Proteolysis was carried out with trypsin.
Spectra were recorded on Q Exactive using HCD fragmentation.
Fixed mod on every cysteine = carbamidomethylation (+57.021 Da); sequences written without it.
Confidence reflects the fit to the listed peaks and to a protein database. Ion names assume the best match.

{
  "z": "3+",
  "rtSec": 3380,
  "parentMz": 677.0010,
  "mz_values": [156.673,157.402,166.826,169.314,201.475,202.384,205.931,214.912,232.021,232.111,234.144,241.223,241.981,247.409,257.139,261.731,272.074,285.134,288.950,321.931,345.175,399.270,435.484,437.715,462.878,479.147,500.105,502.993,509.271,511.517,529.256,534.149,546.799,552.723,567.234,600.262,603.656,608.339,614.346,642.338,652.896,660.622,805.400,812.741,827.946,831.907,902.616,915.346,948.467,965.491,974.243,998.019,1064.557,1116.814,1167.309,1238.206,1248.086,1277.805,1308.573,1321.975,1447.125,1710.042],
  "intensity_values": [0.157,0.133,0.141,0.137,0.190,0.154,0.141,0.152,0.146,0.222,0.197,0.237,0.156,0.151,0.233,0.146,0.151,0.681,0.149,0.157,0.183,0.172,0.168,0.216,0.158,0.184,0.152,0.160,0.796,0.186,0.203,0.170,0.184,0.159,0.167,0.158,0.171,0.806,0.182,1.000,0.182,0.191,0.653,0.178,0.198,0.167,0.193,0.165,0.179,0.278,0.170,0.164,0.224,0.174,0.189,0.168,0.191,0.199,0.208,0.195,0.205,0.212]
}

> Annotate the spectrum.
234.144: y2; 509.271: y4; 608.339: y5; 965.491: y8; 1064.557: y9; 285.134: b2; 529.256: b4; 642.338: b5; 805.400: b6; 1308.573: b10; 345.175: y3-NH3; 948.467: y8-NH3; 257.139: a2; 614.346: a5

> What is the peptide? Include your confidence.
* HFPFIYCVEDLVFQSK, 99%

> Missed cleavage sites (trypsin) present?
Zero.

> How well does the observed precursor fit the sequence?
The theoretical m/z is 677.0011, which gives an error of -0.2 ppm.

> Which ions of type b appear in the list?
b2, b4, b5, b6 and b10.

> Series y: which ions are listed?
y2, y4, y5, y8 and y9.